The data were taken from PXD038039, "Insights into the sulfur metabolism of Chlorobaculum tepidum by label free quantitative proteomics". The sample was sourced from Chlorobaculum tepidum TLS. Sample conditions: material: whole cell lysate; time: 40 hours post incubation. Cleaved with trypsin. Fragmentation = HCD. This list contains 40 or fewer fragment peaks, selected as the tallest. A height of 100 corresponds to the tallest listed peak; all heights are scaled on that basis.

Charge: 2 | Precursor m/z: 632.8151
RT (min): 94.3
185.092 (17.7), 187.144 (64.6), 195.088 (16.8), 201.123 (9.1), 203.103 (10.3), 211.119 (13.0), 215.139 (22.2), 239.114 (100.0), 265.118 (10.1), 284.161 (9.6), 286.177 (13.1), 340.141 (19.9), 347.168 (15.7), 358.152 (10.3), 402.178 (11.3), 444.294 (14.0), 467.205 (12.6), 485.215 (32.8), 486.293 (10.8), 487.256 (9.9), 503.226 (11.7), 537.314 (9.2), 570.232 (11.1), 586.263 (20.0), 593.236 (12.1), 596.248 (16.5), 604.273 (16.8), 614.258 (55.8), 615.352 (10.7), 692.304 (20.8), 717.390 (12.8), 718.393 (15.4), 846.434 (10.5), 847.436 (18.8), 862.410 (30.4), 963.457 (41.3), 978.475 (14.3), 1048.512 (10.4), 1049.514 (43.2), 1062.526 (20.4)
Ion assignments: 347.168: y3, 593.236: y5, 692.304: y6, 862.410: y8, 963.457: y9, 1062.526: y10, 203.103: b2, 185.092: b2-H2O, 284.161: b3-H2O
Suggested sequence: TTVTGLVMDGDR
Certainty: near certain
PTMs: none
Calculated mass: 1263.6129 Da
Mass error: +2.2 ppm
Explained intensity: 22%
Bond coverage: 6 of 11
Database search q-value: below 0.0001
Measured neutral mass: 1263.616 Da
Order not shown by the fragments: G5-L6, M8-D9, G10-R12
Apparently also in the isolation window: TIAMEGTDGLVR (2+, m/z 631.82): 215.139: b2, 286.177: b3, 444.294: y4, 717.390: y7, 846.434: y8, 1048.512: y10